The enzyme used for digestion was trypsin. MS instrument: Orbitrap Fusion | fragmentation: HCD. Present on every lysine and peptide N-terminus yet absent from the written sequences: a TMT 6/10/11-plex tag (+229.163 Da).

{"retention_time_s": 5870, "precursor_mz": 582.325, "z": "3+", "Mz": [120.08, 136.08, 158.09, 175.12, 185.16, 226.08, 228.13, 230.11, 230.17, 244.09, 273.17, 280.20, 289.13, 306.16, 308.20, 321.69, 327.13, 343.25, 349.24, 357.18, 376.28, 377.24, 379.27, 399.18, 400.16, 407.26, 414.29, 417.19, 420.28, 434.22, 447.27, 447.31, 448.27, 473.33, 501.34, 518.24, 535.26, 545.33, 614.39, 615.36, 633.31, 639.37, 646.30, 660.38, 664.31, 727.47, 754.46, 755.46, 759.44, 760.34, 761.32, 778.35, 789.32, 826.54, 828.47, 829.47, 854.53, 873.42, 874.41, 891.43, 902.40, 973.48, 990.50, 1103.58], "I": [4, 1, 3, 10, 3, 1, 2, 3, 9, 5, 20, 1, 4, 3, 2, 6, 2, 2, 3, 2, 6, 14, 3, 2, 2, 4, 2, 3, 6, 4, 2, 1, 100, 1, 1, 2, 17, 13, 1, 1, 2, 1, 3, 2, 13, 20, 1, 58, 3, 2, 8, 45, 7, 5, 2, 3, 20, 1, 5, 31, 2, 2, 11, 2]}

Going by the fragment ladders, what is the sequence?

The precursor is at m/z 582.325, its charge is 3+, and its neutral mass is 1743.953 Da.

Beginning at water plus a proton (19.018), read the y ions from the C-terminus:
y1 175.12: +156.10 = R
y2 306.16: +131.04 = M
y3 434.22: +128.06 = Q
y4 535.26: +101.04 = T
y5 664.31: +129.05 = E
y6 778.35: +114.04 = N
y7 891.43: +113.08 = L/I
y8 990.50: +99.07 = V
y9 1103.58: +113.08 = L/I
Whole peptide (MH+) minus the last y ion: 641.38 = an open gap

The b ions, taken from the N-terminus, build up from a proton (1.007):
b1 377.24: +376.23 = F with the terminal +229.16
b2 448.27: +71.03 = A
b3 545.33: +97.06 = P
b5 755.46: +210.13 = possibly L/I + P
b6 854.53: +99.07 = V

b 545.33 plus y 1103.58 differs from the neutral mass plus two protons by 97.06 = P

Assigned peptide FAPPLVINETQMR, theoretical mass 1743.954 Da. Note that the steps do not separate L from I.

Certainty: 99%
Marked peaks:
mz,ion
120.08,Imm-F
158.09,y1-NH3
175.12,y1
226.08,NE-H2O internal
228.13,IN internal
230.11,TQ internal
230.17,whole tag
244.09,NE internal
289.13,y2-NH3
306.16,y2
308.20,PPL internal
349.24,a1
357.18,INE internal
377.24,b1
407.26,PPLV internal
417.19,y3-NH3
420.28,a2
434.22,y3
448.27,b2
518.24,y4-NH3
535.26,y4
545.33,b3
646.30,y5-H2O
664.31,y5
727.47,a5
755.46,b5
760.34,y6-H2O
761.32,y6-NH3
778.35,y6
826.54,a6
854.53,b6
873.42,y7-H2O
874.41,y7-NH3
891.43,y7
973.48,y8-NH3
990.50,y8
1103.58,y9